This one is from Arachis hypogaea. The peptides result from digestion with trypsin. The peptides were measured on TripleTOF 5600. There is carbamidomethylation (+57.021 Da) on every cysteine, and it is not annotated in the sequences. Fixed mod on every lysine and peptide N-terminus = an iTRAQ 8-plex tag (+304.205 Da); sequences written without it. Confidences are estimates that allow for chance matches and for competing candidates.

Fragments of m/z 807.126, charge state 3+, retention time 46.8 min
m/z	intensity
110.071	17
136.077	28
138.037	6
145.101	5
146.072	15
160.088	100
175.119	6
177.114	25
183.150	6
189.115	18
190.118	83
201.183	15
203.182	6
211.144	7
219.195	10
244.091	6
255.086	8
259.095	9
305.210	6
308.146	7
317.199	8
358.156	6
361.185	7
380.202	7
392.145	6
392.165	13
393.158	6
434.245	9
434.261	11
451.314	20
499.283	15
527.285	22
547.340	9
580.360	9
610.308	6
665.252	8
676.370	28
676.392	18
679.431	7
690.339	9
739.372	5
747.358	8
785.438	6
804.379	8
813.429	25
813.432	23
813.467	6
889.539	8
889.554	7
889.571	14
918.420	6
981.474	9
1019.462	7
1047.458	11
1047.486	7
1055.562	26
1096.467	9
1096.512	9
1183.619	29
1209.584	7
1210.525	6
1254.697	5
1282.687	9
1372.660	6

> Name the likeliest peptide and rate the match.
ELEHIEQVFTPLVEK
ID confidence: 99%

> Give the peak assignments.
110.07 imm H | 305.21 whole tag | 434.26 b1+ | 451.31 y1+ | 547.34 b2+ | 580.36 y2+ | 676.39 b3+ | 679.43 y3+ | 813.43 b4+ | 889.57 y5+ | 1055.56 b6+ | 1183.62 b7+ | 1254.70 a8+ | 1282.69 b8+

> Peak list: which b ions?
b1, b2, b3, b4, b6, b7 and b8.